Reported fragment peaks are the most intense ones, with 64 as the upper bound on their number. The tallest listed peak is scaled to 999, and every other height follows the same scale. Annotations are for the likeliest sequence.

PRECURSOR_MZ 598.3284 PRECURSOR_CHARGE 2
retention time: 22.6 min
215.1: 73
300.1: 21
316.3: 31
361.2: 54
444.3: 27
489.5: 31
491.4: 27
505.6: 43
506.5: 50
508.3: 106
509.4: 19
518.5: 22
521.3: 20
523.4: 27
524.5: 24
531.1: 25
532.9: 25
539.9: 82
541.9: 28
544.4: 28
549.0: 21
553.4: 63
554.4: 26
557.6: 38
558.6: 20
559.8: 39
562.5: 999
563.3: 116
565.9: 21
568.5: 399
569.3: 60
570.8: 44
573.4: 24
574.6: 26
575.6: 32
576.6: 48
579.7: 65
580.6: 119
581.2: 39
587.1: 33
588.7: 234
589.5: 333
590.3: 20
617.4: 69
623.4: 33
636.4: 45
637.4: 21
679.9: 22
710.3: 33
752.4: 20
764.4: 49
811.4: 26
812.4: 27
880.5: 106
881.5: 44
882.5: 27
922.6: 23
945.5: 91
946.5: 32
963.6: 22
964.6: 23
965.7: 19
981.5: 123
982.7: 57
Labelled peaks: y2 +PV at 215.1, y3 +T at 316.3, y4 +K at 444.3, y5 +E at 573.4, y6 +H at 710.3, y8 +VL at 922.6, b5 at 623.4, b6 +E at 752.4, b7 +K at 880.5, b8 +T at 981.5, b9 2+ +P at 539.9, b8-H2O at 963.6, b8-NH3 at 964.6, parent-H2O 2+ at 589.5, b7 isotope at 881.5, b8 isotope at 982.7
Proposed peptide: LC[Carbamidomethyl]VLHEKTPV - 99%
Calculated mass: 1194.6431 Da; Intensity explained: 23%; Cleavages seen: 7 of 9; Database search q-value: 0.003; Measured neutral mass: 1194.642 Da; Cleavage: one end was not made by the enzyme

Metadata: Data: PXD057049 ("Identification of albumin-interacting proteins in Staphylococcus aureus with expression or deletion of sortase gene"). Organism: Staphylococcus aureus. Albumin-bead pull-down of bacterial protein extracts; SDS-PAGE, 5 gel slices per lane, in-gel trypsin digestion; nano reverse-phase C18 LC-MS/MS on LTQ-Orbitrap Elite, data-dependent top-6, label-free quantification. Sample details: genotype: wild type; treatment: albumin bait; extract: albumin pull-down. The digest was prepared with trypsin. For these measurements the instrument was LTQ Orbitrap Elite and fragmentation was done by CID. Fragment tolerance: 0.5 m/z.